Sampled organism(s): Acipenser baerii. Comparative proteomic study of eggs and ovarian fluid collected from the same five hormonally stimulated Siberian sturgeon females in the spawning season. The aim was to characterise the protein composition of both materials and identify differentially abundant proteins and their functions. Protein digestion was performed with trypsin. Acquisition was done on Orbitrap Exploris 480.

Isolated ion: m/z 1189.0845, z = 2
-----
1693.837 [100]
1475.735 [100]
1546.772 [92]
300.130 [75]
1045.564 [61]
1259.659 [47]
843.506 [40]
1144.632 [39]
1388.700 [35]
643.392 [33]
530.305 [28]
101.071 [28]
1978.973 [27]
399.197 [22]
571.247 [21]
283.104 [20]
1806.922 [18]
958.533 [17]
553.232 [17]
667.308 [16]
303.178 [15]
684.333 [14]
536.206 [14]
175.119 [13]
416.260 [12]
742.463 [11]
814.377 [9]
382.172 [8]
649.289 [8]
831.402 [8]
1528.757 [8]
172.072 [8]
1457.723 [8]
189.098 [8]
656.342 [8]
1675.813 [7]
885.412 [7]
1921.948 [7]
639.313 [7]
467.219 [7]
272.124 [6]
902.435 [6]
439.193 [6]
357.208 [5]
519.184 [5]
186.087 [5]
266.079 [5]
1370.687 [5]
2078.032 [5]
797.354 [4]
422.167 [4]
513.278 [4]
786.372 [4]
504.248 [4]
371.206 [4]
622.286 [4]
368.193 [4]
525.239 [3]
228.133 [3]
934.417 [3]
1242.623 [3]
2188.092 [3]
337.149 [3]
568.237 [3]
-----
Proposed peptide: NGQVGDIFASEDVSDTVLNIQR
Match confidence: 99%
PTMs: none | Elemental formula: C100H161N29O38 | Calculated mass: 2376.1557 Da | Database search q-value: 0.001
Marked peaks: 175.119 [y1], 303.178 [y2], 416.260 [y3], 530.305 [y4], 643.392 [y5], 742.463 [y6], 843.506 [y7], 958.533 [y8], 1045.564 [y9], 1144.632 [y10], 1259.659 [y11], 1388.700 [y12], 1475.735 [y13], 1546.772 [y14], 1693.837 [y15], 1806.922 [y16], 1921.948 [y17], 1978.973 [y18], 2078.032 [y19], 172.072 [b2], 300.130 [b3], 399.197 [b4], 571.247 [b6], 684.333 [b7], 831.402 [b8], 902.435 [b9], 513.278 [y4-NH3], 1242.623 [y11-NH3], 1370.687 [y12-H2O], 1457.723 [y13-H2O], 1528.757 [y14-H2O], 2188.092 [y20-H2O], 283.104 [b3-NH3], 382.172 [b4-NH3], 439.193 [b5-NH3], 553.232 [b6-H2O], 667.308 [b7-NH3], 814.377 [b8-NH3], 885.412 [b9-NH3], 371.206 [a4], 186.087 [int. GQ], 228.133 [int. QV], 272.124 [int. VGD], 101.071 [immonium Q]